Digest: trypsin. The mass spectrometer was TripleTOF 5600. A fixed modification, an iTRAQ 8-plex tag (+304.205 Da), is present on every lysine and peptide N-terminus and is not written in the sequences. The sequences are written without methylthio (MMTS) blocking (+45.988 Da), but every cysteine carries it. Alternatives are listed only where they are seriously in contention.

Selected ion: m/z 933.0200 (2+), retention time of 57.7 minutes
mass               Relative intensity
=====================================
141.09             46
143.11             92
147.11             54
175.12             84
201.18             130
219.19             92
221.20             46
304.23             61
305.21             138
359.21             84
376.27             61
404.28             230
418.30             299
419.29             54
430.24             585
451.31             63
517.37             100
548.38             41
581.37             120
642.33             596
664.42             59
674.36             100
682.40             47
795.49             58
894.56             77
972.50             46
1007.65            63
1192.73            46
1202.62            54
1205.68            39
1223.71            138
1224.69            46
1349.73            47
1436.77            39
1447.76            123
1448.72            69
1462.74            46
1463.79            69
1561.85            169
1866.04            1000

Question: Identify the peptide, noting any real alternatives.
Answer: LYTLVLTDPDAPSR (99%)

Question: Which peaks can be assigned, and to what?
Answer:
y1: 175.12
whole tag: 305.21
b1: 418.30
y4: 430.24
b2: 581.37
y6: 642.33
b3: 682.40
b4: 795.49
b5: 894.56
b6: 1007.65
b8: 1223.71
y13: 1447.76

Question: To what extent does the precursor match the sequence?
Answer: Calculated m/z 933.0197 implies an error of +0.3 ppm.

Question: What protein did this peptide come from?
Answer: Phosphatidylethanolamine-binding protein 1 (PEBP1, P30086), residues 63 to 76.